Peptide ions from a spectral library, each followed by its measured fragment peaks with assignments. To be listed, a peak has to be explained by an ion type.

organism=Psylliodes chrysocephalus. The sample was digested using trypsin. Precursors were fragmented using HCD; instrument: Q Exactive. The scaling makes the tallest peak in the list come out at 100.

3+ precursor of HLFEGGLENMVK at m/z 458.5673
102.055=33 <imm. E>
104.053=7 <imm. M>
110.072=30 <imm. H>
120.081=15 <imm. F>
129.102=19 <y1-H2O>
130.086=22 <y1-NH3>
143.118=28 <internal GL-CO>
147.113=49 <y1>
171.112=7 <internal GL>
187.071=2 <internal EG>
215.139=6 <internal LE-CO>
218.094=6 <internal NM-CO>
223.155=25 <a2>
226.081=8 <internal EN-H2O>
228.170=2 <y2-H2O>
243.134=3 <internal LE>
244.092=27 <internal EN>
246.090=14 <internal NM>
246.181=30 <y2>
251.150=62 <b2>
264.134=12 <b4++>
292.644=13 <b5++>
300.154=6 <internal GLE>
345.159=9 <internal NMV>
357.121=21 <internal ENM-H2O>
367.198=8 <y6++>
375.133=25 <internal ENM>
377.221=16 <y3>
380.208=37 <b3-H2O>
398.218=42 <b3>
491.264=45 <y4>
527.262=26 <b4>
566.269=6 <b5-H2O>
584.282=18 <b5>
602.296=30 <y5-H2O>
605.284=3 <b11-H2O++>
613.308=17 <a6>
620.307=100 <y5>
623.294=27 <b6-H2O>
641.304=95 <b6>
726.392=8 <a7>
733.392=10 <y6>
736.375=2 <b7-H2O>
754.393=13 <b7>
790.411=11 <y7>
847.429=9 <y8>
883.430=6 <b8>
997.474=6 <b9>
ID confidence: secure

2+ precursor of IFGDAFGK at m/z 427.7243
84.081=6 <imm. K-NH3>
86.097=100 <imm. L/I>
120.081=38 <imm. F>
129.102=10 <y1-H2O>
130.086=4 <y1-NH3>
147.113=7 <y1>
177.102=2 <internal FG-CO>
186.124=2 <y2-H2O>
187.108=3 <y2-NH3>
204.134=10 <y2>
205.097=2 <internal FG>
233.165=28 <a2>
244.093=4 <internal GDA>
261.158=4 <b2>
320.125=2 <internal FGD>
351.202=7 <y3>
371.181=2 <y7++>
391.162=3 <internal FGDA>
422.239=6 <y4>
594.287=16 <y6>
741.353=8 <y7>
ID confidence: secure